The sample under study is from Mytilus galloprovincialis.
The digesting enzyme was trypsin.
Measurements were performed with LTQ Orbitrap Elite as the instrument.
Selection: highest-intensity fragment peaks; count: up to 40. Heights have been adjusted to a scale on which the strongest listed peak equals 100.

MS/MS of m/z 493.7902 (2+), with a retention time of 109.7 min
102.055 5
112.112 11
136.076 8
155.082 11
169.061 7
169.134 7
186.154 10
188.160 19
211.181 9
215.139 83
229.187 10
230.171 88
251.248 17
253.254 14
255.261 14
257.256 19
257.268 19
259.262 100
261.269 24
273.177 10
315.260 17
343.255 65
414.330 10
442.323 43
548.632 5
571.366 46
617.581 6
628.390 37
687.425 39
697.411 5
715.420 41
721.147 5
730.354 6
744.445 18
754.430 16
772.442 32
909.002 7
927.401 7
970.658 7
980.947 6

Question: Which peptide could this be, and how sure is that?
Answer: [+229.1629]-LVEGSGPV - 0.99

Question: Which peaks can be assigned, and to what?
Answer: 102.055 -> imm(E), 155.082 -> GP internal, 215.139 -> y2, 230.171 -> cleaved tag, 315.260 -> a1, 343.255 -> b1, 414.330 -> a2, 442.323 -> b2, 571.366 -> b3, 628.390 -> b4, 687.425 -> a5, 697.411 -> b5-18, 715.420 -> b5, 744.445 -> a6, 754.430 -> b6-18, 772.442 -> b6

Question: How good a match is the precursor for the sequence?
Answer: The deviation from the calculated m/z of 493.7896 is +1.2 ppm.

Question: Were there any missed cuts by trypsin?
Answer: Zero missed sites.